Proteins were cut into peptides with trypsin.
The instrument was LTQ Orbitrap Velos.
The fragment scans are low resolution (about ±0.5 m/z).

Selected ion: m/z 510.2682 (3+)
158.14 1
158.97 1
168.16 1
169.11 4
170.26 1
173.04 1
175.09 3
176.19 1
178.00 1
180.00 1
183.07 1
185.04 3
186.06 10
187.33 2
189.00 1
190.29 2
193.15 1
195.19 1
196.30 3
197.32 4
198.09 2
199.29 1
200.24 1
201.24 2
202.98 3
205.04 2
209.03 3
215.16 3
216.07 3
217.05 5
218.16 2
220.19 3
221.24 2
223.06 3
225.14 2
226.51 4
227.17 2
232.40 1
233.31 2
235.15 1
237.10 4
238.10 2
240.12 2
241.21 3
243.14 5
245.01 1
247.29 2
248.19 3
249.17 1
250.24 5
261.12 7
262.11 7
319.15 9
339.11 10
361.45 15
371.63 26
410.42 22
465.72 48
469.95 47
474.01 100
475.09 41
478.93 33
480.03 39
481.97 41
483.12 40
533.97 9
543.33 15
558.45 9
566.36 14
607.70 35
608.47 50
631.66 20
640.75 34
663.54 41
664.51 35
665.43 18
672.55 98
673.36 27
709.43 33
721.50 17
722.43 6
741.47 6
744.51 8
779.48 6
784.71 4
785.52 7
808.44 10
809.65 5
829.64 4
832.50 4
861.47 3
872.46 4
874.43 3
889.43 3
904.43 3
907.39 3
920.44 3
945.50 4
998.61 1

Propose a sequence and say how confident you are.
GKEGLVHVSQM[+15.9949]ATR, probability 0.98

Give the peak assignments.
* 175.09 = y1
* 709.43 = y6
* 808.44 = y7
* 945.50 = y8
* 607.70 = y11²⁺
* 672.55 = y12²⁺
* 186.06 = b2
* 721.50 = b7
* 361.45 = b7²⁺
* 566.36 = b6-H2O
* 722.43 = b7 isotope

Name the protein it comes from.
Probable pre-mRNA-splicing factor ATP-dependent RNA helicase DEAH5 (At3g26560, Q38953), residues 238 to 251 (shared; other genes: 2).

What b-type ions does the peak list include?
b2 and b7.